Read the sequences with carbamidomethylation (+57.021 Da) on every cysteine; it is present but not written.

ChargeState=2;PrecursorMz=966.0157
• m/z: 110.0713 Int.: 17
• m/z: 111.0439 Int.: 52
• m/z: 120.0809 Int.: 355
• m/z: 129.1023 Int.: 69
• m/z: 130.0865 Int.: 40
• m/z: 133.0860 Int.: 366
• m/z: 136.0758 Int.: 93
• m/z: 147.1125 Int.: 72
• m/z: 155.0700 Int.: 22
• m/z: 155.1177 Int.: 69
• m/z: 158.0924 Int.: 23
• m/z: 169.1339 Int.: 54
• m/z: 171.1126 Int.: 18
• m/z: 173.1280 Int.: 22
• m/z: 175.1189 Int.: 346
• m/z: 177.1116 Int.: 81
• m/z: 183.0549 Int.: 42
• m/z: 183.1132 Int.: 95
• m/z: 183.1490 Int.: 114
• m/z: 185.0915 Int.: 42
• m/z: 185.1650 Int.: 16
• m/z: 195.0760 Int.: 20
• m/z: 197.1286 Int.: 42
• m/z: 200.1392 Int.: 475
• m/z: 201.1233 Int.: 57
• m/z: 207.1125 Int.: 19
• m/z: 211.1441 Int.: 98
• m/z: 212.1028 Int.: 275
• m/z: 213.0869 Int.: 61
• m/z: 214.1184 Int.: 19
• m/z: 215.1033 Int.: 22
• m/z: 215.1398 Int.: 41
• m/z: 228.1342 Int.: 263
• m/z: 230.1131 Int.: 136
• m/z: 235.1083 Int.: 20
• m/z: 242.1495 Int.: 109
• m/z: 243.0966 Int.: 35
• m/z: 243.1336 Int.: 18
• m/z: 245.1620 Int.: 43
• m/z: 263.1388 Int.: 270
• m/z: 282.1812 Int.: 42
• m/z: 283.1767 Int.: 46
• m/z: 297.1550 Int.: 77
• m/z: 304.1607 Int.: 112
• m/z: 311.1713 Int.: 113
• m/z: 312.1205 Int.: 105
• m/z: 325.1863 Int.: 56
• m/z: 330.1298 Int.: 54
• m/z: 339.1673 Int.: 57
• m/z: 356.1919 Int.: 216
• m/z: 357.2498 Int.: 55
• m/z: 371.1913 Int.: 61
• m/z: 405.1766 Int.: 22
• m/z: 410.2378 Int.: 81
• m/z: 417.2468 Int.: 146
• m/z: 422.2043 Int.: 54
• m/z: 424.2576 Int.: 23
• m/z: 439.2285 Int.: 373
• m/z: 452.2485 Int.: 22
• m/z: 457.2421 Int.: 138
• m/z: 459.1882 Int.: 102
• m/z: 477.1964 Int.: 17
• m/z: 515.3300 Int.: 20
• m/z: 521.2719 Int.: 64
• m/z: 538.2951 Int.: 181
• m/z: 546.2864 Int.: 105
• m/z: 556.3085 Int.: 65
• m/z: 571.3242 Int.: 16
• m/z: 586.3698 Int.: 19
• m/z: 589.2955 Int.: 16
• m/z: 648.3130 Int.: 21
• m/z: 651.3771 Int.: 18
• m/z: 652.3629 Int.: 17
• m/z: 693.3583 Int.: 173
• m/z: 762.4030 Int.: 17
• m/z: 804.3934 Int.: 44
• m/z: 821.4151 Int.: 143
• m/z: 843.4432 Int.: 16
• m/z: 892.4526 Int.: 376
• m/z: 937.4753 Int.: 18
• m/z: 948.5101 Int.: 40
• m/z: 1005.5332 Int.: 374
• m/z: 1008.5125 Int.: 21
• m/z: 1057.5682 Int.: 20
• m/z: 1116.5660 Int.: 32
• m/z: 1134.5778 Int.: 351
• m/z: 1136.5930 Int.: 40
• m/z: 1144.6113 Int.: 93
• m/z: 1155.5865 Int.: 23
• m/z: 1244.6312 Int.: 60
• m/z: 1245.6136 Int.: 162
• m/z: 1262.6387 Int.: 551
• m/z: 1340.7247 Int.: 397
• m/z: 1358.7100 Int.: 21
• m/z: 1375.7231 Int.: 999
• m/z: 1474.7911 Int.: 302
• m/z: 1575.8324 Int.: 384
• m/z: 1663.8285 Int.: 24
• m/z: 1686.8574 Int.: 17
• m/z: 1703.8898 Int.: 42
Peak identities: 175.1189 = y1 +R, 304.1607 = y2 +E, 417.2468 = y3 +I, 546.2864 = y4 +E, 693.3583 = y5 +F, 821.4151 = y6 +Q, 892.4526 = y7 +A, 1005.5332 = y8 +L, 1134.5778 = y9 +E, 1262.6387 = y10 +Q, 1375.7231 = y11 +L, 1474.7911 = y12 +V, 1575.8324 = y13 +T, 1703.8898 = y14 +Q, 228.1342 = b2 +NL, 356.1919 = b3 +Q, 457.2421 = b4 +T, 556.3085 = b5 +V, 158.0924 = y1-NH3, 804.3934 = y6-NH3, 1116.5660 = y9-H2O, 1244.6312 = y10-H2O, 1245.6136 = y10-NH3, 1358.7100 = y11-NH3, 1686.8574 = y14-NH3, 843.4432 = y14-H2O++, 339.1673 = b3-NH3, 439.2285 = b4-H2O, 538.2951 = b5-H2O, 651.3771 = b6-H2O, 652.3629 = b6-NH3, 200.1392 = a2, 173.1280 = int. TV-CO, 183.1132 = int. TV-H2O, 201.1233 = int. TV, 212.1028 = int. QT-H2O, 215.1398 = int. EL-CO, 230.1131 = int. QT, 242.1495 = int. LQ, 243.1336 = int. EL, 371.1913 = int. LQE, 405.1766 = int. QFE, 120.0809 = imm. F
What it could be:
#1 NLQTVLQELAQFEIER | 99%
Calculated monoisotopic mass: 1930.0160 Da; Precursor mass error: +0.4 ppm; Cleavages seen: 14 of 15; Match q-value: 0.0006

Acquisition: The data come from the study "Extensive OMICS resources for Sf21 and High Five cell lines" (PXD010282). The study's record names Spodoptera frugiperda and Trichoplusia ni. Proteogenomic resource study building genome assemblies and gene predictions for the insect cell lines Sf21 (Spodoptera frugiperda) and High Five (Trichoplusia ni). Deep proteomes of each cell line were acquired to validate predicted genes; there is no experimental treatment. Peptides were produced with trypsin as the protease. Fragment peaks have been charge-reduced to 1+ wherever their charge could be determined.